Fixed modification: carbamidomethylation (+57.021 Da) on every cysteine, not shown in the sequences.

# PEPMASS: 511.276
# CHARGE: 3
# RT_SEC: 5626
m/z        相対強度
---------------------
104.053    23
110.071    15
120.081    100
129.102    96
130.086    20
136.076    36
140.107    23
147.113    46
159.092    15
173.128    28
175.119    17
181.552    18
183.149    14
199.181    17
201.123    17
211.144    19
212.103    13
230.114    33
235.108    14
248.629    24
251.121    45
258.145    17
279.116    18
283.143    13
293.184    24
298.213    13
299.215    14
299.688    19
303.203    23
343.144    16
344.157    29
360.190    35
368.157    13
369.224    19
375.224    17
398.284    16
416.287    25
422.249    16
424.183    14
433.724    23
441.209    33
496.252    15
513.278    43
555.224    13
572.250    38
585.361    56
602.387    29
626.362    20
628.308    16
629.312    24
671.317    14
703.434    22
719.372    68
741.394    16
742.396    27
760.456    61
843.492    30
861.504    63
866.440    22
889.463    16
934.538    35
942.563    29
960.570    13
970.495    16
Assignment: TQNPMVTGTSVLGVK
Certainty: very high
Not ruled out: none found
Modified residues: none; Chemical formula: C65H114N18O22S; Calculated monoisotopic mass: 1530.8076 Da; Explained intensity: 46%; Protein: Proteasome subunit beta type-4 (PSMB4, P28070); Protein positions: 46-60; Protein's organism: Homo sapiens; Neutral mass: 1530.806 Da; Order not shown by the fragments: T1-Q2, S10-V11, G13-V14
Interpreted peaks:
  129.102 y1-H2O
  861.504 y9
  760.456 y8
  585.361 y6-NH3
  147.113 y1
  572.250 b5
  230.114 b2
  441.209 b4
  843.492 y9-H2O
  344.157 b3
  602.387 y6
  942.563 y10-H2O
  416.287 y4
  293.184 y6-NH3²⁺
  104.053 imm. M
  303.203 y3
  703.434 y7
  130.086 y1-NH3
  258.145 int. VTG
  422.249 y9-H2O²⁺
  343.144 int. NPM
  424.183 b4-NH3
  671.317 b6
  212.103 b2-H2O
  555.224 b5-NH3
  960.570 y10

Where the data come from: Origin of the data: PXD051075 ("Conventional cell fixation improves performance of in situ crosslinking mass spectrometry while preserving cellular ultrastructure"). Organisms in this study: Escherichia coli and Homo sapiens. Sample details: strain: A549; material: cells; treatment: no fixation; dose: 1 mM labeling reagent; time: 30 min labeling; medium: Ham's F-12K with 10% FBS. Digestion enzyme: trypsin. Fragment spectra were generated by HCD and measured on Orbitrap Eclipse.